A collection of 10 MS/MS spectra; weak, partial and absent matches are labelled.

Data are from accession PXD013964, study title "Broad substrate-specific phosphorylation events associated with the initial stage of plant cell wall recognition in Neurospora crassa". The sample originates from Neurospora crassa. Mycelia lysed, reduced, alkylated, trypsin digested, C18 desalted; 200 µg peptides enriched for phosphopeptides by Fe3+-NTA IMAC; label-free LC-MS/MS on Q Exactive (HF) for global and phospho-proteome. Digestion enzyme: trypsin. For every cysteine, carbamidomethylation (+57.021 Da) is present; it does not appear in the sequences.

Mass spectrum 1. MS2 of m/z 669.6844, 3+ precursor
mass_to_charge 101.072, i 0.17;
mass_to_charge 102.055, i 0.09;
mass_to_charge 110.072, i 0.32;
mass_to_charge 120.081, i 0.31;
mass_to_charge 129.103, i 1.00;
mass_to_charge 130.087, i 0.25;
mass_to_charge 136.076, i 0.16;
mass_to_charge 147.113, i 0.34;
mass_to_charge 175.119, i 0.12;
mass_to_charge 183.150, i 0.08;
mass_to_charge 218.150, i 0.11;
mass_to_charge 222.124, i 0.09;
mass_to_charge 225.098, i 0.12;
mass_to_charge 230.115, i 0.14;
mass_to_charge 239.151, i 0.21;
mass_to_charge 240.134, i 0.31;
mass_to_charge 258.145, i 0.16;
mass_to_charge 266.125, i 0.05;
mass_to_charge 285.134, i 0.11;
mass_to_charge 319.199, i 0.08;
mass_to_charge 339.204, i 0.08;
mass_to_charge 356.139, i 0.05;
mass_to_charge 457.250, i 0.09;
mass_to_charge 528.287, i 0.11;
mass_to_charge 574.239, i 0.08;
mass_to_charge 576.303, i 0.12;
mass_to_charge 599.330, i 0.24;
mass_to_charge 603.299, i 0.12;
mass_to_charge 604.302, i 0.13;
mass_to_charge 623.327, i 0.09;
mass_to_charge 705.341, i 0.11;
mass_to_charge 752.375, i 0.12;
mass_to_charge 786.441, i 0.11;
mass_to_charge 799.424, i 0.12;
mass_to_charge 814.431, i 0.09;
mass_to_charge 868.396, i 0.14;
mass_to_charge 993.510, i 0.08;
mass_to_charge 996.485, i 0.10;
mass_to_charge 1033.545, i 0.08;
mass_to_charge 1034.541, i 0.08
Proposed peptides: {"QKVFHQLEKYEQETAK as its M+1 isotope": 0.95}
Explained peaks:
m/z 147.113: y1
m/z 218.150: y2
m/z 319.199: y3
m/z 576.303: y5
m/z 705.341: y6
m/z 868.396: y7
m/z 996.485: y8
m/z 752.375: y12 2+
m/z 129.103: y1-H2O
m/z 130.087: y1-NH3
m/z 239.151: b2-H2O
m/z 240.134: b2-NH3
m/z 120.081: b2-H2O 2+
m/z 339.204: b3-NH3
m/z 623.327: b5-NH3
m/z 993.510: b8-NH3
m/z 101.072: a1
m/z 258.145: int EK
m/z 266.125: int HQ
m/z 285.134: int FH
m/z 102.055: imm. E
m/z 110.072: imm. H
m/z 136.076: imm. Y

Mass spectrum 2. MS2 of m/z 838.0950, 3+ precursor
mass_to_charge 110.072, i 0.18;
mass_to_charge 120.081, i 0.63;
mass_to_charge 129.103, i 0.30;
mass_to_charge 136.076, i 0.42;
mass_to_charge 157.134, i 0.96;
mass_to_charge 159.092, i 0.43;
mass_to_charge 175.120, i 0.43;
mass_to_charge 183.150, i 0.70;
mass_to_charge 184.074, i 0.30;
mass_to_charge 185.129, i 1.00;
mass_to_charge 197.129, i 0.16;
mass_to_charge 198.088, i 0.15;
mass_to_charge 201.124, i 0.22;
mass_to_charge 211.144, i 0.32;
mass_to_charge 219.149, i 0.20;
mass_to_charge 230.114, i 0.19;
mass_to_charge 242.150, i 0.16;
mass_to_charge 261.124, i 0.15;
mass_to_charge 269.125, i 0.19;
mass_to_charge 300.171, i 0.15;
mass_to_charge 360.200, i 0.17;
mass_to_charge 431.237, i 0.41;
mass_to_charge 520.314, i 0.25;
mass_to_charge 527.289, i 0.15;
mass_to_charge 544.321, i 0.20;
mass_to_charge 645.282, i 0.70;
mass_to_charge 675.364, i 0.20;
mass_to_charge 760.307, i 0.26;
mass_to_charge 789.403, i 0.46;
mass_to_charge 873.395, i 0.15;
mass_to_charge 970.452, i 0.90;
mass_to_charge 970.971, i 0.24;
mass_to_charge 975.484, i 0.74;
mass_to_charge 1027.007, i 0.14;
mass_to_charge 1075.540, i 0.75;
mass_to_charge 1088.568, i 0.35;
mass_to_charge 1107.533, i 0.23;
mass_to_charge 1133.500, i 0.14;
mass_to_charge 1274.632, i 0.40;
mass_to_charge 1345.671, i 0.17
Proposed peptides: {"ALLPIANRPM(ox)VWYPLDFCYR as its M+1 isotope": 0.85}
Explained peaks:
m/z 175.120: y1
m/z 645.282: y4
m/z 760.307: y5
m/z 873.395: y6
m/z 970.452: y7
m/z 1133.500: y8
m/z 1107.533: y17 2+
m/z 185.129: b2
m/z 1075.540: y17-CH4SO 2+
m/z 157.134: a2
m/z 183.150: int LP-CO
m/z 211.144: int LP
m/z 261.124: int YP
m/z 120.081: imm. F
m/z 136.076: imm. Y
m/z 159.092: imm. W

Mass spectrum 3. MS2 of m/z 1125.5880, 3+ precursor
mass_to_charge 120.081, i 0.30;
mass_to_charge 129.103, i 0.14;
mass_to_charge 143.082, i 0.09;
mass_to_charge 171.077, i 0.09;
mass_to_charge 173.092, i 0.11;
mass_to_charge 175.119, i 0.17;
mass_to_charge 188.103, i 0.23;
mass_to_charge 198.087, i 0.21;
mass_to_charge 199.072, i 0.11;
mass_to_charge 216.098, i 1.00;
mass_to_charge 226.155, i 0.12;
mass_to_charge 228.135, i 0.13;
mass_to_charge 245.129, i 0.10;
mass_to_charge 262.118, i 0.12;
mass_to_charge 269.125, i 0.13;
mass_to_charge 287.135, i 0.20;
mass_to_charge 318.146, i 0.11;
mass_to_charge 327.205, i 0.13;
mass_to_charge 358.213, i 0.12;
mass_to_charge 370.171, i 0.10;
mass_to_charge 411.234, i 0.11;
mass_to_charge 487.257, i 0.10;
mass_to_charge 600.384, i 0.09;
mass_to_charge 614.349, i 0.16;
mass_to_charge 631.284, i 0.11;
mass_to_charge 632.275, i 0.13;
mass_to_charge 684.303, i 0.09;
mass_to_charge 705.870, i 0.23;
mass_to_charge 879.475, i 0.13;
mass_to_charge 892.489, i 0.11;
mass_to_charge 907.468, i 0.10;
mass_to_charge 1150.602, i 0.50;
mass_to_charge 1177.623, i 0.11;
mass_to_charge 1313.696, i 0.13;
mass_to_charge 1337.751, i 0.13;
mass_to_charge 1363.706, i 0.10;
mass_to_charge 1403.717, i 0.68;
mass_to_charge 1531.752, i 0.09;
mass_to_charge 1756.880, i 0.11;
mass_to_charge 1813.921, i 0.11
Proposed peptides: {"NTATGGFVLNVPFLEGPKQPEGVEYEQVVVR as its M+1 isotope": 0.90}
Explained peaks:
m/z 175.119: y1
m/z 600.384: y5
m/z 892.489: y7
m/z 1177.623: y10
m/z 1403.717: y12
m/z 907.468: y16 2+
m/z 1150.602: y20 2+
m/z 1313.696: y23 2+
m/z 216.098: b2
m/z 287.135: b3
m/z 198.087: b2-H2O
m/z 199.072: b2-NH3
m/z 269.125: b3-H2O
m/z 370.171: b4-H2O
m/z 631.284: b7-H2O
m/z 188.103: a2
m/z 173.092: int TA
m/z 226.155: int PK
m/z 228.135: int LN
m/z 245.129: int PF
m/z 262.118: int GGF
m/z 327.205: int VLN
m/z 358.213: int PFL
m/z 411.234: int GPKQ
m/z 487.257: int PFLE
m/z 120.081: imm. F

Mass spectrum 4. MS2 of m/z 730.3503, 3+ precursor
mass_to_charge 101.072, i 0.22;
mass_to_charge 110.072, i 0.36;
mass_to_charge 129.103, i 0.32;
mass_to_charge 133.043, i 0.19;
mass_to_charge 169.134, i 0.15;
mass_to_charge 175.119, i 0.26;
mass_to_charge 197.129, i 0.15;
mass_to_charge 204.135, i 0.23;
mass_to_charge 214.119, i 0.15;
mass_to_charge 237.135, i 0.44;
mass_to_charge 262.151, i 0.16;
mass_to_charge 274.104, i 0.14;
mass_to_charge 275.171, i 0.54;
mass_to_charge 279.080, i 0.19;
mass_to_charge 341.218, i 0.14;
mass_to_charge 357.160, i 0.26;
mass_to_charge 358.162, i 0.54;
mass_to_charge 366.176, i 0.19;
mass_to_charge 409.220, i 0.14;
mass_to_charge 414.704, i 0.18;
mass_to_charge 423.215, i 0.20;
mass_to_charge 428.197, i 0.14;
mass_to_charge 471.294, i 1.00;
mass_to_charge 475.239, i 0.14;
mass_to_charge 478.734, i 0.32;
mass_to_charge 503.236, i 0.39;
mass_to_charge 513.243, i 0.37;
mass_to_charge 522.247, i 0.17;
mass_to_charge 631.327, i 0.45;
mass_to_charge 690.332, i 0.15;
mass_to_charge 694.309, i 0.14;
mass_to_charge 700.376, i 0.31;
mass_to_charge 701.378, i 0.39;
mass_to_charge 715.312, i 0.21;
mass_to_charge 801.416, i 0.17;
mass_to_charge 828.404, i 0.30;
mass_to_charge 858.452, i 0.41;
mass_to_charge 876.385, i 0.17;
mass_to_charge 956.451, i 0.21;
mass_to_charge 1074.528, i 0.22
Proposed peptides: {"VHEHPDLQSASEGAVCPVAGK as its M+1 isotope": 0.99}
Explained peaks:
m/z 204.135: y2
m/z 275.171: y3
m/z 471.294: y5
m/z 631.327: y6
m/z 858.452: y9
m/z 1074.528: y11
m/z 237.135: b2
m/z 366.176: b3
m/z 503.236: b4
m/z 715.312: b6
m/z 358.162: b6 2+
m/z 828.404: b7
m/z 414.704: b7 2+
m/z 956.451: b8
m/z 478.734: b8 2+
m/z 522.247: b9 2+
m/z 694.309: b13 2+
m/z 129.103: y1-H2O
m/z 513.243: b9-H2O 2+
m/z 475.239: a4
m/z 169.134: int PV-CO
m/z 197.129: int PV
m/z 274.104: int SEG
m/z 357.160: int VCP
m/z 428.197: int AVCP
m/z 101.072: imm. Q
m/z 110.072: imm. H
m/z 133.043: imm. C(cam)

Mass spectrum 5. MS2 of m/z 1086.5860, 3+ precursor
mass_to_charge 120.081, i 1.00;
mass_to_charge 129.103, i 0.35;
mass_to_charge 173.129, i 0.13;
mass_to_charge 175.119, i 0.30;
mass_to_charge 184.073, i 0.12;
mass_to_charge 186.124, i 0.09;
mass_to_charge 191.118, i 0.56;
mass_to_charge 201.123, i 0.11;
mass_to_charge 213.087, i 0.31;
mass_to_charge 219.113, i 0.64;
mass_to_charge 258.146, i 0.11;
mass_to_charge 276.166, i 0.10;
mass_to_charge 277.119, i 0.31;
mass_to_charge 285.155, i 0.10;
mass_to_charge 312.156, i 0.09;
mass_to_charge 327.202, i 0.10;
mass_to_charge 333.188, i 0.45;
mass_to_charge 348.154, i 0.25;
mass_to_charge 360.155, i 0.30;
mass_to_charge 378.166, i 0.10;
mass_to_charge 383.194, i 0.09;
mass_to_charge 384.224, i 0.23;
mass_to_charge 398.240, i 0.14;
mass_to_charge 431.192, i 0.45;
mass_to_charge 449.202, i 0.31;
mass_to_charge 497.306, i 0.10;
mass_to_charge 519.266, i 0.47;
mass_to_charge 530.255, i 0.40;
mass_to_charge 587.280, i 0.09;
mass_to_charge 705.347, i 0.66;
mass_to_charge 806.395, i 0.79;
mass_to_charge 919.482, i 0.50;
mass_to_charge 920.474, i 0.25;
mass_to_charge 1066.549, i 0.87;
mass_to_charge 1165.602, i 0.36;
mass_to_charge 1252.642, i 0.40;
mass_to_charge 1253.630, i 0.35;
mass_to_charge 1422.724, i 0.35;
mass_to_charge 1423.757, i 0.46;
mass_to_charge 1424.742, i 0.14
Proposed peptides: {"AFETVGIN(deam)VLAKLFETVGLSVFLTWWGTR as its M+2 isotope": 0.65, "AFETVGINVLAKLFETVGLSVFLTWWGTR as its M+3 isotope": 0.20}
Either deamidation, or the instrument picked a heavier isotope.
Explained peaks, assuming the first:
m/z 175.119: y1
m/z 276.166: y2
m/z 333.188: y3
m/z 519.266: y4
m/z 705.347: y5
m/z 806.395: y6
m/z 919.482: y7
m/z 1066.549: y8
m/z 1165.602: y9
m/z 1252.642: y10
m/z 219.113: b2
m/z 348.154: b3
m/z 449.202: b4
m/z 431.192: b4-H2O
m/z 530.255: b5-H2O
m/z 587.280: b6-H2O
m/z 191.118: a2
m/z 173.129: int TV-CO
m/z 201.123: int TV
m/z 258.146: int TVG
m/z 277.119: int FE
m/z 360.155: int FET-H2O
m/z 378.166: int FET
m/z 120.081: imm. F

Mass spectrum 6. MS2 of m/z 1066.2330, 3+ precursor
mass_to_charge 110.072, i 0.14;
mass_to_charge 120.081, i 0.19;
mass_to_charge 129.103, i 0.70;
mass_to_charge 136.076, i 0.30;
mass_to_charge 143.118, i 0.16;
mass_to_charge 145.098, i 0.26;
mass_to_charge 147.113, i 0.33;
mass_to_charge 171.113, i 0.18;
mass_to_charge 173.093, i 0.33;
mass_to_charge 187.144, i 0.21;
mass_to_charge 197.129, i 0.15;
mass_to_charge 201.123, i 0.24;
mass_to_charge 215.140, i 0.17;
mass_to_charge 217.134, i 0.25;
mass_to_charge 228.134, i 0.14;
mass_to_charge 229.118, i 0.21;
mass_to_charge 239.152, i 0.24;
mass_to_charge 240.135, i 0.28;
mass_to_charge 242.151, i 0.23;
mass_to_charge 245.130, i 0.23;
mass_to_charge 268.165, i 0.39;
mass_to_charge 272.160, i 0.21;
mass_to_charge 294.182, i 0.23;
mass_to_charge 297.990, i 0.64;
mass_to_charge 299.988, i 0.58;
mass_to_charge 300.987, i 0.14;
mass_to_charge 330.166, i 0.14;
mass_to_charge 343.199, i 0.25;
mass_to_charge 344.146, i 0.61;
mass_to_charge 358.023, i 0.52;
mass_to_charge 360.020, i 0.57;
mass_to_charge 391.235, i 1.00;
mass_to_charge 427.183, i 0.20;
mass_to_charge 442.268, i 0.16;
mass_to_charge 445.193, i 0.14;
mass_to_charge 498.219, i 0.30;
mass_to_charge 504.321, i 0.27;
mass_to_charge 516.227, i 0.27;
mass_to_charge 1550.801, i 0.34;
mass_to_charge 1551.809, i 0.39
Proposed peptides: {"ATIDDLGYVTGLAVQKPYCDKLNGVLPFK as its M+1 isotope": 0.70, "ATIDDLGYVTGLAVQKPYCDKLN(deam)GVLPFK": 0.20}
Either deamidation, or the instrument picked a heavier isotope.
Explained peaks, assuming the first:
m/z 147.113: y1
m/z 294.182: y2
m/z 391.235: y3
m/z 504.321: y4
m/z 1550.801: y13
m/z 173.093: b2
m/z 516.227: b5
m/z 129.103: y1-H2O
m/z 268.165: b3-H2O
m/z 498.219: b5-H2O
m/z 145.098: a2
m/z 242.151: int GLA
m/z 272.160: int TGL
m/z 330.166: int TID
m/z 343.199: int TGLA
m/z 344.146: int IDD
m/z 445.193: int TIDD
m/z 120.081: imm. F
m/z 136.076: imm. Y
m/z 1551.809: y13 isotope

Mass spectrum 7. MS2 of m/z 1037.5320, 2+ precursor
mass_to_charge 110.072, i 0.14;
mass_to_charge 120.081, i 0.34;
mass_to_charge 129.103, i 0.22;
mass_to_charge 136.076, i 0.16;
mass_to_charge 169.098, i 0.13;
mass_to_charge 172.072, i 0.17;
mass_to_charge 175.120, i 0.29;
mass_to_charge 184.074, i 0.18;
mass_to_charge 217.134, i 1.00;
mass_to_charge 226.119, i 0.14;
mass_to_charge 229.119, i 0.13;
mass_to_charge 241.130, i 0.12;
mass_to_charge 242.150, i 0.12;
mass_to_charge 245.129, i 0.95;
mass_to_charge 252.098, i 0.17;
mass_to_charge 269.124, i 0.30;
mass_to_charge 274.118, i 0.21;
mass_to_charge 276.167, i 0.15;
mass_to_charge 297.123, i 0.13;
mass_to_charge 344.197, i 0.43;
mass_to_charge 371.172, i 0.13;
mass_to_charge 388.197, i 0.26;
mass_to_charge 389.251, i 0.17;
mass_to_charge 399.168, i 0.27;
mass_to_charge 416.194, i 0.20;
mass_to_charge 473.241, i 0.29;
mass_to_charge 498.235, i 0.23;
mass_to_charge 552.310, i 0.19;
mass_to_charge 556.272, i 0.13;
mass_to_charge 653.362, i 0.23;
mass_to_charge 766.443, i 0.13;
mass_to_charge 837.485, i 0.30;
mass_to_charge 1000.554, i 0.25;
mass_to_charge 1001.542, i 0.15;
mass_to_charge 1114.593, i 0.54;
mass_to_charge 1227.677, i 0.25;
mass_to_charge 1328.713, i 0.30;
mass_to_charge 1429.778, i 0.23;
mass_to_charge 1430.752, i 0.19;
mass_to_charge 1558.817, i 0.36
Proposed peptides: {"GNPFVETTLNYALTYITR as its M+1 isotope": 0.98}
Explained peaks:
m/z 175.120: y1
m/z 276.167: y2
m/z 389.251: y3
m/z 552.310: y4
m/z 653.362: y5
m/z 766.443: y6
m/z 837.485: y7
m/z 1000.554: y8
m/z 1114.593: y9
m/z 1227.677: y10
m/z 1328.713: y11
m/z 1429.778: y12
m/z 1558.817: y13
m/z 172.072: b2
m/z 269.124: b3
m/z 416.194: b4
m/z 252.098: b3-NH3
m/z 399.168: b4-NH3
m/z 498.235: b5-NH3
m/z 241.130: a3
m/z 388.197: a4
m/z 217.134: int PF-CO
m/z 229.119: int VE
m/z 245.129: int PF
m/z 344.197: int PFV
m/z 473.241: int PFVE
m/z 120.081: imm. F
m/z 136.076: imm. Y

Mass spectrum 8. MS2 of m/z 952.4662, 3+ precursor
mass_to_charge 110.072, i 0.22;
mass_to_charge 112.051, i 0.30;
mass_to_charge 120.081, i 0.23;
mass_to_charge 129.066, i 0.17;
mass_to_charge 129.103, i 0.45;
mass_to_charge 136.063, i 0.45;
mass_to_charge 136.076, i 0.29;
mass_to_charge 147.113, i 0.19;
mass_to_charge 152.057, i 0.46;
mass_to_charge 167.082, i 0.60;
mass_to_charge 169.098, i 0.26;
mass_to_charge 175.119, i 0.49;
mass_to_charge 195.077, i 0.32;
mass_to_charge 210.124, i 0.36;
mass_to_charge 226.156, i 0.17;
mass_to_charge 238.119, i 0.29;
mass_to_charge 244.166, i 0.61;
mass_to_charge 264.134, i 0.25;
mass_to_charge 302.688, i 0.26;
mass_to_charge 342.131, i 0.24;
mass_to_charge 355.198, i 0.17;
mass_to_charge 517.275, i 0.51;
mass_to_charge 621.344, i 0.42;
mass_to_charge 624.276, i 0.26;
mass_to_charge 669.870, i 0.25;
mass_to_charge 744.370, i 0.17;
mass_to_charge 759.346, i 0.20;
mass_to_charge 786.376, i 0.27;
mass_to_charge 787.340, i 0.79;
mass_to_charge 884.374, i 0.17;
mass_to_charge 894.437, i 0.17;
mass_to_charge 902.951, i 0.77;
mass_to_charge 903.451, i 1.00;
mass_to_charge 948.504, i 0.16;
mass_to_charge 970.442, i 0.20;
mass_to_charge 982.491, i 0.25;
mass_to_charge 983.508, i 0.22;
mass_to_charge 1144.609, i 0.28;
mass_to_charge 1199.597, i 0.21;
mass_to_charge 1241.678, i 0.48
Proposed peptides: {"VDNASHYPPPTVAS(ph)PPPVSTTTSVQPK as its M+1 isotope": 0.70, "VDNASHYPPPT(ph)VASPPPVSTTTSVQPK as its M+1 isotope": 0.15}
The fragments leave the site open.
Explained peaks, assuming the first:
m/z 147.113: y1
m/z 244.166: y2
m/z 948.504: y9
m/z 1241.678: y12
m/z 621.344: y12 2+
m/z 669.870: y13 2+
m/z 624.276: b6
m/z 787.340: b7
m/z 129.103: y1-H2O
m/z 226.156: y2-H2O
m/z 355.198: y3-NH3
m/z 744.370: y14-H2O 2+
m/z 759.346: a7
m/z 110.072: imm. H
m/z 136.076: imm. Y

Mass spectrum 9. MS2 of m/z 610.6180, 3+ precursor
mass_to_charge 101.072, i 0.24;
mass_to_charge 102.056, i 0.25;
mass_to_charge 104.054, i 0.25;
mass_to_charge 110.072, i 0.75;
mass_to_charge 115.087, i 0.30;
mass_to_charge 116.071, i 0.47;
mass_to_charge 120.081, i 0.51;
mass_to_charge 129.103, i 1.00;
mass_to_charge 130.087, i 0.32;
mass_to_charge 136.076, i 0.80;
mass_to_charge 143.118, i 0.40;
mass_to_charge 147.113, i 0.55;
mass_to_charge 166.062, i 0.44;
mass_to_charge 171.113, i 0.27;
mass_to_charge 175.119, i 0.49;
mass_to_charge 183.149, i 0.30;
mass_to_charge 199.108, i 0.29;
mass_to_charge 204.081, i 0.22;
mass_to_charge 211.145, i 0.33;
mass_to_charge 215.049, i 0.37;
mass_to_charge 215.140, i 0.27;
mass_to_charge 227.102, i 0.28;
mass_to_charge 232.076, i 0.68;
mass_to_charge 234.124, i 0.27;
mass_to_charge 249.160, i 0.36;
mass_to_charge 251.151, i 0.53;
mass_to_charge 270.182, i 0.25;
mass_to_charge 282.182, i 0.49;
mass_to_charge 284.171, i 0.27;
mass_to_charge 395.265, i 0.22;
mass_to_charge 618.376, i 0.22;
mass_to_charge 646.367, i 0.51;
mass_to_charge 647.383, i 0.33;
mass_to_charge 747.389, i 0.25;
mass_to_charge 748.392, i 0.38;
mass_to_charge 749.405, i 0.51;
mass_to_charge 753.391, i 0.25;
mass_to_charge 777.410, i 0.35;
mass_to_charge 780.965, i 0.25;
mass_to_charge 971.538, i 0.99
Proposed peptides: {"ACVGLEPESDMTLE(me)HK": 0.10, "ACVGLE(me)PESDMTLEHK": 0.10, "ACVGLEPE(me)SDMTLEHK": 0.10}
The fragments leave the site open.
Explained peaks, assuming the first:
m/z 147.113: y1
m/z 284.171: y2
m/z 232.076: b2
m/z 129.103: y1-H2O
m/z 130.087: y1-NH3
m/z 204.081: a2
m/z 102.056: imm. E
m/z 104.054: imm. M
m/z 110.072: imm. H

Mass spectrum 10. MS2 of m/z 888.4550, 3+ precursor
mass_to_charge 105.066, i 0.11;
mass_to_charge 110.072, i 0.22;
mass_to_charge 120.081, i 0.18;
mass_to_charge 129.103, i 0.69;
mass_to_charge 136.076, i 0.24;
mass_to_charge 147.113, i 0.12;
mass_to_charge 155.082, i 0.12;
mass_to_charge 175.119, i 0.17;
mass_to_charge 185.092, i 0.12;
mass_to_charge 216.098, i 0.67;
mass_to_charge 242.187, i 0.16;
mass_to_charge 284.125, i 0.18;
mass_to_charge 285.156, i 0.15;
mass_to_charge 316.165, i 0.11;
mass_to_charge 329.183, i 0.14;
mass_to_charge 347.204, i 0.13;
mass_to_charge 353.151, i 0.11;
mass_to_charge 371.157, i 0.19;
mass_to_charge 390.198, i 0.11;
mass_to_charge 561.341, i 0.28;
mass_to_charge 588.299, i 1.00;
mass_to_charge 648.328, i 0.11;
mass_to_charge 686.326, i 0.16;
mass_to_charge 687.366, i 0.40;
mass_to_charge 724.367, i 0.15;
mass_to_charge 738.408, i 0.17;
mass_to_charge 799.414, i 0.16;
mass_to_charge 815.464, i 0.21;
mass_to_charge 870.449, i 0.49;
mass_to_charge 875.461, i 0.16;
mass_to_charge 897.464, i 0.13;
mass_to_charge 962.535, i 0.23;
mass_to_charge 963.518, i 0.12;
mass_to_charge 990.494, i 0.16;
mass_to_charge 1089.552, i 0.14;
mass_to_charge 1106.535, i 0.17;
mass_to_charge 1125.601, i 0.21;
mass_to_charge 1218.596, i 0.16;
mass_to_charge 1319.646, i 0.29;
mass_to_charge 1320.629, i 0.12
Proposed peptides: {"GYLSHQLAPGESPSLYFKVPTGGEK as its M+1 isotope": 0.90}
Explained peaks:
m/z 147.113: y1
m/z 390.198: y4
m/z 588.299: y6
m/z 687.366: y7
m/z 815.464: y8
m/z 962.535: y9
m/z 1125.601: y10
m/z 686.326: b6
m/z 799.414: b7
m/z 870.449: b8
m/z 129.103: y1-H2O
m/z 316.165: b3-H2O
m/z 1319.646: b13-H2O
m/z 1320.629: b13-NH3
m/z 155.082: int PG
m/z 185.092: int SP
m/z 216.098: int TGG
m/z 284.125: int PGE
m/z 371.157: int PGES
m/z 110.072: imm. H
m/z 120.081: imm. F
m/z 136.076: imm. Y